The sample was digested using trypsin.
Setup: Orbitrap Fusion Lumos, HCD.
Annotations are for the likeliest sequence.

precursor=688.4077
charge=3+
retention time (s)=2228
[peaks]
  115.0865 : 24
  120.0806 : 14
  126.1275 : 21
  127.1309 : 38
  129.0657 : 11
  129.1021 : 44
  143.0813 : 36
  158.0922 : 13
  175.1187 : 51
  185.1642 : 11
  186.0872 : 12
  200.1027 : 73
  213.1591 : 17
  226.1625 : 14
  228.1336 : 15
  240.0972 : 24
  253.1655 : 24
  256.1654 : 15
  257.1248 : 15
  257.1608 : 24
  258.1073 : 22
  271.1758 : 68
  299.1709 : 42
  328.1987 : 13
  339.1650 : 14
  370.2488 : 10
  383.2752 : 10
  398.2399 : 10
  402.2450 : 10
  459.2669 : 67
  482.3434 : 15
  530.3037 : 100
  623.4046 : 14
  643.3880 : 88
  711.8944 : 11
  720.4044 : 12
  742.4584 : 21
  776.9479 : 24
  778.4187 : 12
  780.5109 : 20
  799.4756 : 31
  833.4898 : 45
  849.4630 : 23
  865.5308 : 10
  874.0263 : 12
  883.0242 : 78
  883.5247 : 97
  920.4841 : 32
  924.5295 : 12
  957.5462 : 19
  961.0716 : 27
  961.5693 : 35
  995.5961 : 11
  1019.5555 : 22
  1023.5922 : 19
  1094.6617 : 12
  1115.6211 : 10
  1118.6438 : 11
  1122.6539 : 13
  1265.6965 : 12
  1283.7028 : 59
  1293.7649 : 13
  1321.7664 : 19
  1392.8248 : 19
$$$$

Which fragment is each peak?
- y6, 530.3037
- y19^2+i, 883.5247
- y7, 643.3880
- y19^2, 883.0242
- b3, 200.1027
- a4, 271.1758
- y5, 459.2669
- y15, 1283.7028
- y1, 175.1187
- y18^2, 833.4898
- b4, 299.1709
- b2, 143.0813
- y21^2+i, 961.5693
- y9, 799.4756
- y21^2, 961.0716
- y2-NH3, 257.1608
- a2, 115.0865
- y17^2, 776.9479
- y8, 742.4584
- b8, 780.5109
- b15, 1321.7664
- y11, 957.5462
- VL internal, 213.1591
- AGV internal, 228.1336
- GVV internal, 256.1654
- AGGA internal, 257.1248
- VLLR internal, 482.3434
- y3-NH3, 328.1987
- a15, 1293.7649
- y1-NH3, 158.0922
- AGG internal, 186.0872
- y15-H2O, 1265.6965
- y19-H2O^2, 874.0263
- y16^2, 720.4044
- VL-CO internal, 185.1642
- y16-NH3^2, 711.8944
- AG internal, 129.0657
- y13, 1115.6211
- y4, 402.2450
- LLR internal, 383.2752
- b5, 398.2399

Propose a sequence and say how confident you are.
AAGVVLLRPASAGTGVIAGGAVR
Confidence: 99%

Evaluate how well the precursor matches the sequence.
Error +0.1 ppm vs. calculated m/z 688.4076.

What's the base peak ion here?
It is y6 at m/z 530.3037: the last 6 residues (AGGAVR), charge 1+.

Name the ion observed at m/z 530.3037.
The ion at m/z 530.3037 is y6, corresponding to the last 6 residues (AGGAVR), charge 1+.